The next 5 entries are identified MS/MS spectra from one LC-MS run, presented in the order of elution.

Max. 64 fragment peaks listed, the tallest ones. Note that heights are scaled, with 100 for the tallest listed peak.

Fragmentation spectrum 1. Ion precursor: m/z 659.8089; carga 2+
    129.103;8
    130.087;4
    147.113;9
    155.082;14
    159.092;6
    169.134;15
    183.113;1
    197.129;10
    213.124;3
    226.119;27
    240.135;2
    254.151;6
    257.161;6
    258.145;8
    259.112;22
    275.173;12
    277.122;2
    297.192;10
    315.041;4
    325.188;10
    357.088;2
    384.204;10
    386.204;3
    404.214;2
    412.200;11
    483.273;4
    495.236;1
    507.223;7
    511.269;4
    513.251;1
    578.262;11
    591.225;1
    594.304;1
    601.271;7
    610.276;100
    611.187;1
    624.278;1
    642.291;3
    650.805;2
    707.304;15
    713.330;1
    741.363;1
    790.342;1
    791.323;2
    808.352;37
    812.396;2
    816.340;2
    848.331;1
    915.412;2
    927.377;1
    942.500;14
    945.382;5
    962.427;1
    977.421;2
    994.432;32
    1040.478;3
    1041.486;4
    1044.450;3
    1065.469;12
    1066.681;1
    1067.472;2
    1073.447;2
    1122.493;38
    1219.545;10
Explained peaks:
578.262 y5
707.304 y6
808.352 y7
994.432 y8
1065.469 y9
1122.493 y10
1219.545 y11
197.129 b2
254.151 b3
325.188 b4
511.269 b5
741.363 b7
790.342 y7-H2O
791.323 y7-NH3
594.304 b6-H2O
169.134 a2
297.192 a4
483.273 a5
650.805 precursor-H2O++
226.119 internal PGA
412.200 internal PGAW
642.291 internal PGAWTE
159.092 imm(W)
ID: VPGAWTEINGQM(+15.99)
Chance of being right: 0.99
Other candidates: n/a
Precursor error: +0.7 ppm
Taxon: Homo sapiens

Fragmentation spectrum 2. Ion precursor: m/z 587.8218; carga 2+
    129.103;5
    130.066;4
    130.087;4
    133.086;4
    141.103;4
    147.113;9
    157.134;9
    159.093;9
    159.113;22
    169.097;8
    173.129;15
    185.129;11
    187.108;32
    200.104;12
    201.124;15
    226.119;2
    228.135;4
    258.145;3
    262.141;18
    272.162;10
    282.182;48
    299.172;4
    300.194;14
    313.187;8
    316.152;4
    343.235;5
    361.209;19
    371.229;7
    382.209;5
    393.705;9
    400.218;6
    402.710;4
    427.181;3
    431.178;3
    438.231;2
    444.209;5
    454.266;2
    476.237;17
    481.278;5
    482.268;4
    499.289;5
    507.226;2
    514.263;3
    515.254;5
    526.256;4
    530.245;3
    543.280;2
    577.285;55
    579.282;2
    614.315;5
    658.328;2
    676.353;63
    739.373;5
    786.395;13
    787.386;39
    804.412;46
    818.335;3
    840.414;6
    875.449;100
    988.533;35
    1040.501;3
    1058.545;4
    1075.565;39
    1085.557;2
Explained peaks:
147.113 y1
262.141 y2
361.209 y3
476.237 y4
577.285 y5
676.353 y6
804.412 y7
402.710 y7++
875.449 y8
438.231 y8++
988.533 y9
1075.565 y10
187.108 b2
300.194 b3
371.229 b4
499.289 b5
129.103 y1-H2O
130.087 y1-NH3
786.395 y7-H2O
787.386 y7-NH3
393.705 y7-H2O++
1058.545 y10-NH3
169.097 b2-H2O
282.182 b3-H2O
481.278 b5-H2O
159.113 a2
343.235 a4
157.134 internal LA-CO
173.129 internal SL-CO
185.129 internal LA
200.104 internal AQ
201.124 internal SL
228.135 internal QV
272.162 internal SLA
299.172 internal AQV
313.187 internal LAQ
316.152 internal VTD
400.218 internal SLAQ
431.178 internal TDVD
444.209 internal QVTD
ID: VSLAQVTDVDK
Chance of being right: 0.99
Other candidates: n/a
Precursor error: +4.2 ppm
Taxon: Homo sapiens

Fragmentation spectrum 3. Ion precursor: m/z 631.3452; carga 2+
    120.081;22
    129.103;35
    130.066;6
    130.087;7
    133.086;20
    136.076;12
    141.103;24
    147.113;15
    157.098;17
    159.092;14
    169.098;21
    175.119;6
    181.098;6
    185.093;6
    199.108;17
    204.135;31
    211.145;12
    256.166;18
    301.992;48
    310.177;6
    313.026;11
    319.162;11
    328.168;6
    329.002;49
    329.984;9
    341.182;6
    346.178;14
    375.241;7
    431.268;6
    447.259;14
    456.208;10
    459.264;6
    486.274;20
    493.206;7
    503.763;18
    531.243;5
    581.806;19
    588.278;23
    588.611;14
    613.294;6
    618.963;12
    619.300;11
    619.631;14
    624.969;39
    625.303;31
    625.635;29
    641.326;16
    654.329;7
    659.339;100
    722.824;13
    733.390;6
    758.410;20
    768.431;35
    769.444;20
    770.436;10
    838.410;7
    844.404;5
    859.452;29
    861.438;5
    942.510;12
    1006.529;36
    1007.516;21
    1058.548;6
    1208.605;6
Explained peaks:
147.113 y1
204.135 y2
319.162 y3
447.259 y4
659.339 y6
758.410 y7
859.452 y8
1006.529 y9
503.763 y9++
581.806 y11++
157.098 b2
256.166 b3
1058.548 b10
130.087 y1-NH3
641.326 y6-H2O
486.274 b5-H2O
129.103 a2
341.182 internal PDK
456.208 internal PDKD
120.081 imm(F)
ID: VGVFTVPDKDGK
Chance of being right: 0.99
Other candidates: n/a
Precursor error: +3.5 ppm

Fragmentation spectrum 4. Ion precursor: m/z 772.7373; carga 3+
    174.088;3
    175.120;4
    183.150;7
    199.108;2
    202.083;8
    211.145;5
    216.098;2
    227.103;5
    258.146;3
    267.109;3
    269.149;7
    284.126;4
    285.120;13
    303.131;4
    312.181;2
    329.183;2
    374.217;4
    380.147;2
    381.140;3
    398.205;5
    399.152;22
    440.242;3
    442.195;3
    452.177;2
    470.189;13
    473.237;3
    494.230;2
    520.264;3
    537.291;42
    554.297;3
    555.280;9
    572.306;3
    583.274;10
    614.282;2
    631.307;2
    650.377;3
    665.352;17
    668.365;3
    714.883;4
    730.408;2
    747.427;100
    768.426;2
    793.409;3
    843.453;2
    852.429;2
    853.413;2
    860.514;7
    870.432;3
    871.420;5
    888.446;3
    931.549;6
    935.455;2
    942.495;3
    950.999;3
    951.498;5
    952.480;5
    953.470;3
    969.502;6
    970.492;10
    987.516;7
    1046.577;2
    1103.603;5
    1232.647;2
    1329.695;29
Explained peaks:
175.120 y1
312.181 y2
440.242 y4
537.291 y5
269.149 y5++
650.377 y6
747.427 y7
374.217 y7++
860.514 y8
931.549 y9
1046.577 y10
1103.603 y11
1232.647 y12
1329.695 y13
665.352 y13++
714.883 y14++
843.453 y17++
950.999 y19++
202.083 b2
303.131 b3
631.307 b6
888.446 b9
987.516 b10
520.264 y5-NH3
730.408 y7-NH3
942.495 y19-NH3++
285.120 b3-H2O
398.205 b4-H2O
614.282 b6-NH3
870.432 b9-H2O
871.420 b9-NH3
969.502 b10-H2O
970.492 b10-NH3
174.088 a2
183.150 internal LP-CO
199.108 internal PE-CO
211.145 internal LP
216.098 internal NT
227.103 internal PE
258.146 internal SGL
284.126 internal PEG
329.183 internal TLN
399.152 internal PEGD
470.189 internal PEGDA
583.274 internal PEGDAL
951.498 y19++ iso1
ID: NSTLNTSGLVPEGDALPIPGAHR
Chance of being right: 0.99
Other candidates: n/a
Precursor error: +1.3 ppm
Taxon: Homo sapiens

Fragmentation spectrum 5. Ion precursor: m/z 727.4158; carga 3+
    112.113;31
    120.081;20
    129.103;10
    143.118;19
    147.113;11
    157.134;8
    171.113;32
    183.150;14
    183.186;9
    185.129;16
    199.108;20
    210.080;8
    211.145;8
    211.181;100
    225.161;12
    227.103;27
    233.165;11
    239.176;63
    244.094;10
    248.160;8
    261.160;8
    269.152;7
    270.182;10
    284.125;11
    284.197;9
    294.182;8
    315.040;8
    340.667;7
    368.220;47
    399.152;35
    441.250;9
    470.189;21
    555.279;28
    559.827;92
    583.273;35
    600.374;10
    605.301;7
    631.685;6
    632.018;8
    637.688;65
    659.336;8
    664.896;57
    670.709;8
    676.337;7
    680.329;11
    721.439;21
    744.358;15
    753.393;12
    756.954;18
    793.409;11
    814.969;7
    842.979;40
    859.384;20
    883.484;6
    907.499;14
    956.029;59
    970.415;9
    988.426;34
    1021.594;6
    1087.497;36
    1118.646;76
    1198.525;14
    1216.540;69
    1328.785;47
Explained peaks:
147.113 y1
248.160 y2
600.374 y6
1021.594 y10
1118.646 y11
559.827 y11++
1328.785 y13
664.896 y13++
721.439 y14++
756.954 y15++
842.979 y17++
907.499 y18++
956.029 y19++
637.688 y19+++
670.709 y20+++
171.113 b2
270.182 b3
129.103 y1-H2O
143.118 a2
244.094 internal GDA
284.125 internal PEG
399.152 internal PEGD
470.189 internal PEGDA
583.273 internal PEGDAL
ID: GLVPEGDALPIPGAHRPGVVTK
Chance of being right: 0.99
Other candidates: n/a
Precursor error: +6.5 ppm
Taxon: Homo sapiens

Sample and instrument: The analysed material came from Homo sapiens. Fragmentation was done with HCD.